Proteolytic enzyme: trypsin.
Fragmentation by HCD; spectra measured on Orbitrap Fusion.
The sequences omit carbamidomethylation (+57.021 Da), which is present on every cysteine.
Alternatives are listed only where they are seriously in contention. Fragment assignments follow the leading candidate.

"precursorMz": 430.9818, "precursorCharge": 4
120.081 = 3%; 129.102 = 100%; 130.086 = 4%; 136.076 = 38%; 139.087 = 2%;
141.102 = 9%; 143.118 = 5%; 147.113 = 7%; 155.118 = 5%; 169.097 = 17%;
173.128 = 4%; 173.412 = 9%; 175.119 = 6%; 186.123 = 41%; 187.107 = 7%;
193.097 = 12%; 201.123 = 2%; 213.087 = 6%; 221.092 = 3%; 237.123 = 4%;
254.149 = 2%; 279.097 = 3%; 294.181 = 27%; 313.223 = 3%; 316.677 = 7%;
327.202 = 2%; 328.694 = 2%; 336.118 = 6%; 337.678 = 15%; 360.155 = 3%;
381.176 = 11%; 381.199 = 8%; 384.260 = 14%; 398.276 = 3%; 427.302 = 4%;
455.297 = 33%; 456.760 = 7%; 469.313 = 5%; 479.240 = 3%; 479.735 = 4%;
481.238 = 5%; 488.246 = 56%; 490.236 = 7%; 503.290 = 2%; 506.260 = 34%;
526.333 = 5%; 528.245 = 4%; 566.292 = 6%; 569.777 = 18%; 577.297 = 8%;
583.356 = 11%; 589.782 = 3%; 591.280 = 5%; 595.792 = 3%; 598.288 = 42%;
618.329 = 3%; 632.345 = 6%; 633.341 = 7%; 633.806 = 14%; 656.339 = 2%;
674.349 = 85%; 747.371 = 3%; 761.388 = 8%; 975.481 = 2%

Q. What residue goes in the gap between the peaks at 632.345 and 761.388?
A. The gap is 129.043, which matches glutamate (E), residue mass 129.043.

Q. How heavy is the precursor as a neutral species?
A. The value is 1719.898 Da, the product of (m/z − 1.00728) and 4.

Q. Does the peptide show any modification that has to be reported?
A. Yes, specifically methylation on K12.

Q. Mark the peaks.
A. y1 = 175.12; y4 = 490.24; y5 = 632.35; y5^2+ = 316.68; y6 = 761.39; y6^2+ = 381.20; y8 = 975.48; y8^2+ = 488.25; y9^2+ = 569.78; y10^2+ = 598.29; y11^2+ = 633.81; b3 = 313.22; b4 = 384.26; b5 = 455.30; b6 = 526.33; b7 = 583.36; y8-H2O^2+ = 479.24; y8-NH3^2+ = 479.74; a5 = 427.30; int. ALAA = 327.20; int. GYD = 336.12; immonium Y = 136.08

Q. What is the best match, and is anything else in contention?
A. KALAAAGYDVEK[+14.0157]NNSR
P(correct): 0.90

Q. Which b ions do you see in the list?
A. b3, b4, b5, b6 and b7.

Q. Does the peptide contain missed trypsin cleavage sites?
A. Total missed: 1 (after K1).

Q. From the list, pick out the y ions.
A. y1, y4, y5, y6, y8, y9, y10 and y11.

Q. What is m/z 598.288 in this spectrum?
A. At m/z 598.288: y10^2+, corresponding to the last 10 residues (GYDVEKNNSR), charge 2+.